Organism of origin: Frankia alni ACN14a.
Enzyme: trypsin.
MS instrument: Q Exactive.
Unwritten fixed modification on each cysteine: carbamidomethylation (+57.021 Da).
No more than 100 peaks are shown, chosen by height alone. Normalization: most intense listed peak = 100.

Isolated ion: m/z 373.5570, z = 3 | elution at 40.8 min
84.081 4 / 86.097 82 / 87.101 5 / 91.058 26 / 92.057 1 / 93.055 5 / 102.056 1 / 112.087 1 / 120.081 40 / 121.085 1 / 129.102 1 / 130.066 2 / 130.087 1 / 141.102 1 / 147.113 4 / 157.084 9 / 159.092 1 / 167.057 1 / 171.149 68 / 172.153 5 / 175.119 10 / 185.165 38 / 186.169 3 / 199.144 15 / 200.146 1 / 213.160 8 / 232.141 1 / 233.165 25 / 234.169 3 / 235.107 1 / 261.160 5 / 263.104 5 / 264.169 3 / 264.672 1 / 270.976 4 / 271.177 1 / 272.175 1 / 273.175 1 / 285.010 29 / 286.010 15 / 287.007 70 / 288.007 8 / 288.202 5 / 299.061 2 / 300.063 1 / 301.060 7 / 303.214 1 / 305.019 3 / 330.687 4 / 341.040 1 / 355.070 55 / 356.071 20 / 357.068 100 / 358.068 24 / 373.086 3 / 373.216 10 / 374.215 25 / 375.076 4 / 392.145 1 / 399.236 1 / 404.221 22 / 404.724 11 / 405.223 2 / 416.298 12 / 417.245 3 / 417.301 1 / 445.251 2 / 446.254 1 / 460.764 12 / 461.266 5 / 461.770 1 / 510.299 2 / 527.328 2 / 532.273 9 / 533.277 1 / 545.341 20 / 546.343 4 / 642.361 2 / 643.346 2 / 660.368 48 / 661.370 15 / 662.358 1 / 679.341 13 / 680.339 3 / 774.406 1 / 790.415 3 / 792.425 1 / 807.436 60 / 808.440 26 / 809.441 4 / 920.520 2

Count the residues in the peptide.
A total of 9 residues.

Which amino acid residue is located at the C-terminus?
K, that is, lysine.

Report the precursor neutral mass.
1117.649 Da [(m/z − 1.00728) × 3].

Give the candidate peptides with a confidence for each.
VVIFDELRK
Estimated probability: 99%
Competing matches: none

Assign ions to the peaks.
- 84.081: imm(K-NH3)
- 86.097: imm(L/I)
- 87.101: imm(L/I) iso1
- 102.056: imm(E)
- 112.087: imm(R-NH3)
- 120.081: imm(F)
- 121.085: imm(F) iso1
- 129.102: y1-H2O
- 130.087: y1-NH3
- 147.113: y1
- 171.149: a2
- 172.153: a2 iso1
- 185.165: internal VI-CO
- 186.169: internal VI-CO iso1
- 199.144: b2
- 200.146: b2 iso1
- 213.160: internal VI
- 233.165: internal IF-CO
- 234.169: internal IF-CO iso1
- 235.107: internal FD-CO
- 261.160: internal IF
- 263.104: internal FD
- 264.169: y4-H2O^2
- 264.672: y4-H2O^2 iso1
- 273.175: y4^2
- 303.214: y2
- 330.687: y5^2
- 392.145: internal FDE
- 399.236: internal ELR
- 404.221: y6^2
- 404.724: y6^2 iso1
- 405.223: y6^2 iso2
- 416.298: y3
- 417.301: y3 iso1
- 460.764: y7^2
- 461.266: y7^2 iso1
- 461.770: y7^2 iso2
- 510.299: y8^2
- 527.328: y4-H2O
- 545.341: y4
- 546.343: y4 iso1
- 642.361: y5-H2O
- 643.346: y5-NH3
- 660.368: y5
- 661.370: y5 iso1
- 790.415: y6-NH3
- 807.436: y6
- 808.440: y6 iso1
- 809.441: y6 iso2
- 920.520: y7

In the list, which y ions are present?
y1, y2, y3, y4, y5, y6, y7 and y8.